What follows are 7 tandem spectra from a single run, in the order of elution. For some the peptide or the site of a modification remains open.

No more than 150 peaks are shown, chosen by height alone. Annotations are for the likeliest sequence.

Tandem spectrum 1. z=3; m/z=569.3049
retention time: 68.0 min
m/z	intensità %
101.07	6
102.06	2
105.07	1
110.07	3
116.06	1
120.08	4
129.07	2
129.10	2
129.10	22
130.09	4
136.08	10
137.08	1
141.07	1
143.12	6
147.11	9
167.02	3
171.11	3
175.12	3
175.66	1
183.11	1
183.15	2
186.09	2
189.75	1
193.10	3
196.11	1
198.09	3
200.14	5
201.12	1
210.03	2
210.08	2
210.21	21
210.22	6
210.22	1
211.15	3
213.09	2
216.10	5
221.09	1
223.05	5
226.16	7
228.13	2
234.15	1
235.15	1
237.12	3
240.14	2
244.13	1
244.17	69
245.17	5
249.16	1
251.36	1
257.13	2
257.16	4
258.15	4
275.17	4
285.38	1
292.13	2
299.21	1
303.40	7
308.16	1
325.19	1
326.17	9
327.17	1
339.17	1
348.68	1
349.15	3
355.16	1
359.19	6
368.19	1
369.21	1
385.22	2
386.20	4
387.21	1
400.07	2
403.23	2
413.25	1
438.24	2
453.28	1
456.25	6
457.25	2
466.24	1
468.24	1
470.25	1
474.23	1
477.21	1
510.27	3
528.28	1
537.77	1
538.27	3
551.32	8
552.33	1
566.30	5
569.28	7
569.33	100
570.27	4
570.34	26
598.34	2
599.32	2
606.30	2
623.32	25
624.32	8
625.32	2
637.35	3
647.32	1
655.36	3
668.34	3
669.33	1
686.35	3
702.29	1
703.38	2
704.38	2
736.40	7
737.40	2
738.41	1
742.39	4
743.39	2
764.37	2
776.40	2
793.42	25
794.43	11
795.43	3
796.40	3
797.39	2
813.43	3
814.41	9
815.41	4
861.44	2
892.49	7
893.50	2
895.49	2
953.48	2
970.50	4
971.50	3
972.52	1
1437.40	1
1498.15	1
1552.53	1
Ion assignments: 147.11 = y1; 275.17 = y2; 403.23 = y3; 566.30 = y4; 623.32 = y5; 736.40 = y6; 793.42 = y7; 892.49 = y8; 200.14 = b2; 299.21 = b3; 413.25 = b4; 528.28 = b5; 599.32 = b6; 686.35 = b7; 814.41 = b8; 970.50 = b10; 129.10 = y1-H2O; 130.09 = y1-NH3; 257.16 = y2-H2O; 258.15 = y2-NH3; 385.22 = y3-H2O; 386.20 = y3-NH3; 606.30 = y5-NH3; 776.40 = y7-NH3; 438.24 = y8-NH3^2; 183.11 = b2-NH3; 510.27 = b5-H2O; 668.34 = b7-H2O; 796.40 = b8-H2O; 797.39 = b8-NH3; 228.13 = internal-GLG; 349.15 = internal-GYQ; 477.21 = internal-GYQQ; 101.07 = imm. Q; 136.08 = imm. Y; 137.08 = imm. Y+i; 387.21 = y3-NH3+i; 624.32 = y5+i; 625.32 = y5+2i; 737.40 = y6+i; 738.41 = y6+2i; 794.43 = y7+i; 795.43 = y7+2i; 815.41 = b8+i; 893.50 = y8+i; 971.50 = b10+i
Top candidate: AKVNN[+0.9840]ASQVGLGYQQK - probable, 95%; AKVN[+0.9840]NASQVGLGYQQK - outside chance, 5%
Mass error: +7.8 ppm; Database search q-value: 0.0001; Measured neutral mass: 1704.893 Da

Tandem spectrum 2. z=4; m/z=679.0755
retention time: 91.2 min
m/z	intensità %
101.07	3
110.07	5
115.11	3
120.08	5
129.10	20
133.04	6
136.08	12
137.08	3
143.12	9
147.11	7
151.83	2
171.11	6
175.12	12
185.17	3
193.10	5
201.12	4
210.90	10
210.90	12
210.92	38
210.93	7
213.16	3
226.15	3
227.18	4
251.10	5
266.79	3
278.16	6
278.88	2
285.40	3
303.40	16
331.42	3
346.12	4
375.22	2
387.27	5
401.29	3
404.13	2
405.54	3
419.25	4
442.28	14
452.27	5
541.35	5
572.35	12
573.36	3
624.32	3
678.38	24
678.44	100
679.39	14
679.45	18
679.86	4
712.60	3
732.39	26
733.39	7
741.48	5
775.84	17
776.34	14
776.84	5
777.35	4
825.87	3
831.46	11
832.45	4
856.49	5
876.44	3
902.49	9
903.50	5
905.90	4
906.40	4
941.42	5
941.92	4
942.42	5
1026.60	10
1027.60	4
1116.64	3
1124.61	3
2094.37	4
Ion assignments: 175.12 = y1; 387.27 = y3; 572.35 = y5; 732.39 = y6; 831.46 = y7; 902.49 = y8; 775.84 = b13^2; 905.90 = b15^2; 941.42 = b16^2; 193.10 = a2; 346.12 = internal-C[+57.0215]NA; 133.04 = imm. C(cam); 136.08 = imm. Y; 137.08 = imm. Y+i; 573.36 = y5+i; 733.39 = y6+i; 776.34 = b13^2+i; 776.84 = b13^2+2i; 777.35 = b13^2+3i; 832.45 = y7+i; 903.50 = y8+i; 906.40 = b15^2+i; 941.92 = b16^2+i; 942.42 = b16^2+2i
Top candidate: GYLEDRRPSSNC[+57.0215]DPYAVC[+57.0215]NAIVR selected as M+1 - probable, 90%
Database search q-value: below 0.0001; Measured neutral mass: 2712.273 Da (M+1 peak)

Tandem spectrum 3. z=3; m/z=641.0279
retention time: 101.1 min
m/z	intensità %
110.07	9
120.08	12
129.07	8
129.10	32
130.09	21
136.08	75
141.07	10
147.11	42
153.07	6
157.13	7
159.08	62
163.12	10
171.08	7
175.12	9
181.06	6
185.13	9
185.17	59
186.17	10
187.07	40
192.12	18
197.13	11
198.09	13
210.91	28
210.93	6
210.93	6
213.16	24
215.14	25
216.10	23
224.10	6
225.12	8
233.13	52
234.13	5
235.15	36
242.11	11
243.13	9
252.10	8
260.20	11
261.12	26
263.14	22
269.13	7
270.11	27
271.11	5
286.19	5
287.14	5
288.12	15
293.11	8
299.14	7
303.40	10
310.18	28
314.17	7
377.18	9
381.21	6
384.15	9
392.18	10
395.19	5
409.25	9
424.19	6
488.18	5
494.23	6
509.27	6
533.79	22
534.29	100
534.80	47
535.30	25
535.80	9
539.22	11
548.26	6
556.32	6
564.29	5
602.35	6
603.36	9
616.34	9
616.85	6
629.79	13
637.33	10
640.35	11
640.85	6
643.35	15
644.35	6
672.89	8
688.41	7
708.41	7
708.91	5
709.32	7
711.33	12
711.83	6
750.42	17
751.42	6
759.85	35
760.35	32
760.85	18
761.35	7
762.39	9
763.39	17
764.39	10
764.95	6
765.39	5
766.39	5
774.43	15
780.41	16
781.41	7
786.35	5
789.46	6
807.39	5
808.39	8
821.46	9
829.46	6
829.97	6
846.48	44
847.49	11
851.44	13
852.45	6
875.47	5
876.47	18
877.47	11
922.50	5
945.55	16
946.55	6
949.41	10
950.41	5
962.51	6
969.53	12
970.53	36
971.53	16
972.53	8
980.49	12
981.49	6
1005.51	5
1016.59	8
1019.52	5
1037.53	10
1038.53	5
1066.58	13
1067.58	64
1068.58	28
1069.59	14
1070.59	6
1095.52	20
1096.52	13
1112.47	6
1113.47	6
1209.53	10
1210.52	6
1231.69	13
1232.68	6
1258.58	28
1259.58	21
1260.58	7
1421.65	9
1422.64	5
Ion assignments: 147.11 = y1; 688.41 = y6; 789.46 = y7; 846.48 = y8; 945.55 = y9; 1016.59 = y10; 1231.69 = y13; 616.34 = y13^2; 672.89 = y14^2; 708.41 = y15^2; 764.95 = y16^2; 829.46 = y17^2; 263.14 = b2; 392.18 = b3; 129.10 = y1-H2O; 130.09 = y1-NH3; 286.19 = y2-NH3; 235.15 = a2; 136.08 = imm. Y; 616.85 = y13^2+i; 708.91 = y15^2+i; 829.97 = y17^2+i; 847.49 = y8+i; 946.55 = y9+i; 1232.68 = y13+i
Top candidate: VYELALGGTAVGTGLNTRK selected as M+1 - secure, 99%
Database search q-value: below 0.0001; Measured neutral mass: 1920.062 Da (M+1 peak)

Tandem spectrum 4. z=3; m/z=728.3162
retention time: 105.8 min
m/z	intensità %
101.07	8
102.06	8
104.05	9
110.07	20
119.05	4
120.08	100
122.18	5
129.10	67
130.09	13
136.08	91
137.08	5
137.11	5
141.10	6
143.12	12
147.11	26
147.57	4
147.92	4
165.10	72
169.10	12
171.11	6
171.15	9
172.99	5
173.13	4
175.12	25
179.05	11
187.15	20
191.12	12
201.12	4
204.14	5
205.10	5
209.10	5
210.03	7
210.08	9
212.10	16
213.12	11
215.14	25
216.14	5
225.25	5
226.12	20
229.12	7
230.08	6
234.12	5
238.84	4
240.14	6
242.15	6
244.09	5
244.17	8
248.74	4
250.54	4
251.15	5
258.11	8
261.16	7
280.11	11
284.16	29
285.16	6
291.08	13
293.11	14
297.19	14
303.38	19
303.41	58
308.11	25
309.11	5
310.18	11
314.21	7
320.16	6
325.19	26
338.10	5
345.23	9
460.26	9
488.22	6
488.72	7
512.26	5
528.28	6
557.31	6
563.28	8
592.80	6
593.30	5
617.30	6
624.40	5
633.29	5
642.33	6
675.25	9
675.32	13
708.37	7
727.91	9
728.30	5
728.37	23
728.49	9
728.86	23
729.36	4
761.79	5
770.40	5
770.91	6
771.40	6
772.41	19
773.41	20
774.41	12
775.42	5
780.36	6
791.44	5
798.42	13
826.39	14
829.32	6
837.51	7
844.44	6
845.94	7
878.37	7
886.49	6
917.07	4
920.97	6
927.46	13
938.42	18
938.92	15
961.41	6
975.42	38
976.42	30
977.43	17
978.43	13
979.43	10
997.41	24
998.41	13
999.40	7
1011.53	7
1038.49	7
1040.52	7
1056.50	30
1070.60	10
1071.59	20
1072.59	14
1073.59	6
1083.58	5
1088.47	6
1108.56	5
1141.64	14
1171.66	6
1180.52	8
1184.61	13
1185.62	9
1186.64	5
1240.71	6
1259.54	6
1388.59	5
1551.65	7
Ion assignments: 147.11 = y1; 878.37 = y8; 975.42 = y9; 488.22 = y9^2; 1388.59 = y12; 1551.65 = y13; 938.42 = y17^2; 308.11 = b2; 129.10 = y1-H2O; 130.09 = y1-NH3; 280.11 = a2; 226.12 = internal-PAG; 244.09 = internal-EGG; 320.16 = internal-GVY; 325.19 = internal-PAGV; 102.06 = imm. E; 104.05 = imm. M; 120.08 = imm. F; 136.08 = imm. Y; 137.08 = imm. Y+i; 309.11 = b2+i; 488.72 = y9^2+i; 938.92 = y17^2+i; 976.42 = y9+i; 977.43 = y9+2i; 978.43 = y9+3i
Top candidate: FC[+57.0215]PAGVYEYVPNEEGGNMK with a sodium ion in place of a proton (+21.982 Da) (unlocalised) - uncertain, 40%; other - uncertain, 60%
Measured neutral mass: 2181.927 Da

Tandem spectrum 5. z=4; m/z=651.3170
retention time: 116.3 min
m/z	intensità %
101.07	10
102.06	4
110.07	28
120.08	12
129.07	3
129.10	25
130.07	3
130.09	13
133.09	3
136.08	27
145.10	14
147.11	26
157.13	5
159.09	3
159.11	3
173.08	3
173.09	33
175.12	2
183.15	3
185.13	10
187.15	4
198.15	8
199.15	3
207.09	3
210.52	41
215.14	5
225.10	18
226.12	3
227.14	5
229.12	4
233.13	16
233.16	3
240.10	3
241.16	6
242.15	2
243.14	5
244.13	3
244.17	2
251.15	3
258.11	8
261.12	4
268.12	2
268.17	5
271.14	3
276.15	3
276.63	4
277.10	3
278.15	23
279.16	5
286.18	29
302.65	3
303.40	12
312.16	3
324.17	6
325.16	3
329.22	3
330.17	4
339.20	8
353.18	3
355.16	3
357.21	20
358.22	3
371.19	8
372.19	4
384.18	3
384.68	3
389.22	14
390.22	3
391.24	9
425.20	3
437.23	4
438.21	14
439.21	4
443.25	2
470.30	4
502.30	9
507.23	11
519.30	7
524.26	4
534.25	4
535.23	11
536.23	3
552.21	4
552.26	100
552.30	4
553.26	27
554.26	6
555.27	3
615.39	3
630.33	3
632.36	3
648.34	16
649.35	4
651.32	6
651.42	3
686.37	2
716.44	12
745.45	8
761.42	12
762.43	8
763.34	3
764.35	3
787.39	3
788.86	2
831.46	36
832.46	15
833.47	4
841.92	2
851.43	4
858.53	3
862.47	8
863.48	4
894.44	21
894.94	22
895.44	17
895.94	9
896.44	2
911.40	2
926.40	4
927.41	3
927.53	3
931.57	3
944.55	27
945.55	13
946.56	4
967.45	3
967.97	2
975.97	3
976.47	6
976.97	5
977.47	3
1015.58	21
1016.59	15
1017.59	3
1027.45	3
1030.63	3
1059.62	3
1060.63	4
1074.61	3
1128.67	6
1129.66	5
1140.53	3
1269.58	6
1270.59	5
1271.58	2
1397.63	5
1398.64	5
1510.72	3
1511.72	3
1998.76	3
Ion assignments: 147.11 = y1; 278.15 = y2; 391.24 = y3; 519.30 = y4; 648.34 = y5; 761.42 = y6; 862.47 = y7; 894.44 = y14^2; 975.97 = y15^2; 225.10 = b2; 324.17 = b3; 438.21 = b4; 552.26 = b5; 276.63 = b5^2; 325.16 = b6^2; 129.10 = y1-H2O; 130.09 = y1-NH3; 261.12 = y2-NH3; 630.33 = y5-H2O; 841.92 = y13-H2O^2; 207.09 = b2-H2O; 534.25 = b5-H2O; 535.23 = b5-NH3; 268.12 = b5-NH3^2; 911.40 = b15-NH3^2; 967.45 = b16-H2O^2; 524.26 = a5; 187.15 = internal-TL-CO; 215.14 = internal-TL; 240.10 = internal-EQ-H2O; 242.15 = internal-QI; 243.14 = internal-LE; 258.11 = internal-EQ; 353.18 = internal-LEQ-H2O; 371.19 = internal-LEQ; 101.07 = imm. Q; 102.06 = imm. E; 110.07 = imm. H; 120.08 = imm. F; 136.08 = imm. Y; 279.16 = y2+i; 439.21 = b4+i; 536.23 = b5-NH3+i; 553.26 = b5+i; 554.26 = b5+2i; 555.27 = b5+3i; 649.35 = y5+i; 762.43 = y6+i; 863.48 = y7+i; 894.94 = y14^2+i; 895.44 = y14^2+2i; 895.94 = y14^2+3i; 976.47 = y15^2+i; 976.97 = y15^2+2i; 977.47 = y15^2+3i
Top candidate: HSVNNPYSQFRDEYTLEQIMK selected as M+3 - secure, 99%
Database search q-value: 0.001; Measured neutral mass: 2601.239 Da (M+3 peak)

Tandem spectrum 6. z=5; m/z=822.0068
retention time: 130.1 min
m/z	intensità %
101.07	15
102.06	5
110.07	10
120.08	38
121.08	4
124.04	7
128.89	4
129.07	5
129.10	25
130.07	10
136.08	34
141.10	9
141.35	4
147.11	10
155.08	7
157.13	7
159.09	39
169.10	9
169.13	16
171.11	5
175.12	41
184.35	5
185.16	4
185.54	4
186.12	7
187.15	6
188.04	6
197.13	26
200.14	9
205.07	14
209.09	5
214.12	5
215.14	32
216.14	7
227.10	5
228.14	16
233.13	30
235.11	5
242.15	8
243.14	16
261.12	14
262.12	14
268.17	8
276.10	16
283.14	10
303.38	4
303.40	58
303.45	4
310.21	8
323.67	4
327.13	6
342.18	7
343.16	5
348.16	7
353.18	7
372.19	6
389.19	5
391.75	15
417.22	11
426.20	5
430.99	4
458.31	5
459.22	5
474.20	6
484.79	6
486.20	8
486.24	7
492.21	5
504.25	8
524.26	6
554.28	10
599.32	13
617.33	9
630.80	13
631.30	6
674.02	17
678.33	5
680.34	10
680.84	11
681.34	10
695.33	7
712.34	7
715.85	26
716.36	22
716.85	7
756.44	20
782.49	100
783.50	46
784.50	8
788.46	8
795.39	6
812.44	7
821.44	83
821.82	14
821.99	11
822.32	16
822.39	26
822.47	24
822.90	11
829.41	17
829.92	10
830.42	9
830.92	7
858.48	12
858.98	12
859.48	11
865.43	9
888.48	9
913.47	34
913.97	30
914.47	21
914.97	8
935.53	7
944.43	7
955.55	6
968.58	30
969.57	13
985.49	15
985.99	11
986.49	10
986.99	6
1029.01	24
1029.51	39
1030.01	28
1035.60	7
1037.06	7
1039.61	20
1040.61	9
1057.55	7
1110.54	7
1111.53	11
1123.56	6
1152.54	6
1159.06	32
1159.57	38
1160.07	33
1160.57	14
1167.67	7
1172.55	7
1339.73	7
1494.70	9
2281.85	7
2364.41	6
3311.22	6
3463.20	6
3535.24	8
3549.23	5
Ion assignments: 175.12 = y1; 524.26 = y4; 630.80 = y10^2; 680.34 = y11^2; 715.85 = y12^2; 829.41 = y14^2; 913.47 = y16^2; 985.49 = y18^2; 1029.01 = y19^2; 1110.54 = y20^2; 1159.06 = y21^2; 243.14 = b2; 504.25 = b4; 617.33 = b5; 372.19 = b3-H2O; 486.24 = b4-H2O; 599.32 = b5-H2O; 102.06 = a1; 215.14 = a2; 283.14 = internal-PAN; 342.18 = internal-NVQ; 343.16 = internal-NLD; 348.16 = internal-PYS; 492.21 = internal-PYSGS; 101.07 = imm. Q; 110.07 = imm. H; 120.08 = imm. F; 136.08 = imm. Y; 159.09 = imm. W; 121.08 = imm. F+i; 216.14 = a2+i; 631.30 = y10^2+i; 680.84 = y11^2+i; 681.34 = y11^2+2i; 716.36 = y12^2+i; 716.85 = y12^2+2i; 829.92 = y14^2+i; 830.42 = y14^2+2i; 830.92 = y14^2+3i; 913.97 = y16^2+i; 914.47 = y16^2+2i; 914.97 = y16^2+3i; 985.99 = y18^2+i; 986.49 = y18^2+2i; 986.99 = y18^2+3i; 1029.51 = y19^2+i; 1030.01 = y19^2+2i; 1159.57 = y21^2+i; 1160.07 = y21^2+2i; 1160.57 = y21^2+3i
Top candidate: ELFNLDDEKWGVNVQPYSGSPANLAVYTGVC[+57.0215]RPHDR selected as M+2 - probable, 85%; other - outside chance, 15%
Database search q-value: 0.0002; Measured neutral mass: 4104.998 Da (M+2 peak)

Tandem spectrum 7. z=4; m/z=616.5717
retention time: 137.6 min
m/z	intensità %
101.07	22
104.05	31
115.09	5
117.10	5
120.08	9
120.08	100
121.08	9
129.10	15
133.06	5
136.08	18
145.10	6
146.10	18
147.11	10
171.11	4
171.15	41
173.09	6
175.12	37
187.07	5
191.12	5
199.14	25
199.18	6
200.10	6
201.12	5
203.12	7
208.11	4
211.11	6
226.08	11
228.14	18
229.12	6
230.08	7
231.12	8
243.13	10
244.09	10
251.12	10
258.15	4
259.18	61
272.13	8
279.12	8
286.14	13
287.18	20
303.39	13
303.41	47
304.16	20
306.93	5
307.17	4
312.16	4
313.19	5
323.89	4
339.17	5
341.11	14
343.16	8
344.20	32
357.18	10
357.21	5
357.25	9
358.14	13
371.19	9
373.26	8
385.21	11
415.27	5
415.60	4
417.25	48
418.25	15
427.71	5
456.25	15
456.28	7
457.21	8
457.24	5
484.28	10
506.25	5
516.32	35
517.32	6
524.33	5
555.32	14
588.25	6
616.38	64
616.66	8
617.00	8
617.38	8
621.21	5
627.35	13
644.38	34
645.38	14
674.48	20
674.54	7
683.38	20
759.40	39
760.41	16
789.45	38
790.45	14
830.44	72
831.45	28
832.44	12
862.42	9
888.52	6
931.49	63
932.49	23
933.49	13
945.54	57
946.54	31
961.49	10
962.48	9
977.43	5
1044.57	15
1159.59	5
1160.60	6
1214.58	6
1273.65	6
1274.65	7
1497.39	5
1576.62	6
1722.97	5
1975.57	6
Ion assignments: 175.12 = y1; 304.16 = y2; 417.25 = y3; 516.32 = y4; 644.38 = y5; 759.40 = y6; 931.49 = y8; 1044.57 = y9; 1159.59 = y10; 1273.65 = y11; 199.14 = b2; 371.19 = b4; 484.28 = b5; 555.32 = b6; 683.38 = b7; 830.44 = b8; 961.49 = b9; 627.35 = y5-NH3; 457.24 = y8-H2O^2; 171.15 = a2; 456.28 = a5; 933.49 = a9; 145.10 = internal-TA-CO; 173.09 = internal-TA; 187.07 = internal-AD; 200.10 = internal-AQ; 201.12 = internal-DL-CO; 203.12 = internal-MV-CO; 228.14 = internal-VQ; 229.12 = internal-DL; 230.08 = internal-ND; 231.12 = internal-MV; 243.13 = internal-LE; 244.09 = internal-DQ; 251.12 = internal-FM-CO; 272.13 = internal-VGD; 279.12 = internal-FM; 286.14 = internal-GDL; 313.19 = internal-LAQ; 343.16 = internal-NDL; 357.18 = internal-GDLA; 358.14 = internal-QND; 385.21 = internal-VGDL; 456.25 = internal-DQVL; 457.21 = internal-VQND; 506.25 = internal-QFMV; 101.07 = imm. Q; 104.05 = imm. M; 120.08 = imm. F; 121.08 = imm. F+i; 418.25 = y3+i; 517.32 = y4+i; 645.38 = y5+i; 760.41 = y6+i; 831.45 = b8+i; 832.44 = b8+2i; 932.49 = y8+i; 1160.60 = y10+i; 1274.65 = y11+i
Top candidate: VVGDLAQFMVQNDLTADQVLER selected as M+2 - secure, 98%
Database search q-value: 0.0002; Measured neutral mass: 2462.258 Da (M+2 peak)

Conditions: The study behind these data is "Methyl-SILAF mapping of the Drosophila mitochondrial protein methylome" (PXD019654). The sample material stems from Drosophila melanogaster. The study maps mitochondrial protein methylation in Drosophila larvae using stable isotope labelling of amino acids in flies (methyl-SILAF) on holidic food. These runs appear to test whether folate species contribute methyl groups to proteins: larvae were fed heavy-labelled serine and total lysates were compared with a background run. Proteins were proteolysed with trypsin. Acquired with HCD fragmentation.